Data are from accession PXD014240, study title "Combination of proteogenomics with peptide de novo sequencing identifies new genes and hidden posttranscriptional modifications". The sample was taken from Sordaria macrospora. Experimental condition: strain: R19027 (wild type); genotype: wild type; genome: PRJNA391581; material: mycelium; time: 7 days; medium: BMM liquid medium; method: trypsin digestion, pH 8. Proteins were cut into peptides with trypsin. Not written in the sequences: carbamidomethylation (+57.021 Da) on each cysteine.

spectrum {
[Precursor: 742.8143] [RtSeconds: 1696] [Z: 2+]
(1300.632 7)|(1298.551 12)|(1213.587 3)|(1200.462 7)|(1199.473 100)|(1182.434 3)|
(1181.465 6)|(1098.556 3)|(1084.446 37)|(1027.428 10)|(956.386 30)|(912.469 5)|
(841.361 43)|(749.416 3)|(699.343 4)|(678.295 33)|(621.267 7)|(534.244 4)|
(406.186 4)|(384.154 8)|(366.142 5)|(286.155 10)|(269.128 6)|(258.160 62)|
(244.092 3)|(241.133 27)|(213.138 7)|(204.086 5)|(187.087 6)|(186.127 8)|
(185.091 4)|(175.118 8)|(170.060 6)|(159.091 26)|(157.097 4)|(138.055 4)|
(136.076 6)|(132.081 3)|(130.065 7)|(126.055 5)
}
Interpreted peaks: {"Imm-Y": 136.08, "Imm-W": 159.09, "y1": 175.12, "internal DGA": 244.09, "a2": 258.16, "b2": 286.16, "y3": 406.19, "y4": 534.24, "y6": 678.30, "y7": 841.36, "y8": 956.39, "y9": 1027.43, "y10": 1084.45, "y11-H2O": 1181.47, "y11": 1199.47, "y12": 1298.55}
Top hit: WVDGADYGSQCAR - confident
Error: -0.7 ppm; Bond coverage: 10 of 12; From protein: lytic cellulose monooxygenase (C4-dehydrogenating) (SMACR_04518, A0A8S8ZR64); Protein's organism: Sordaria macrospora; Neutral mass: 1483.614 Da; Peptide ends: one end was not made by the enzyme; Stretches of unproven order: G8-S9, C11-A12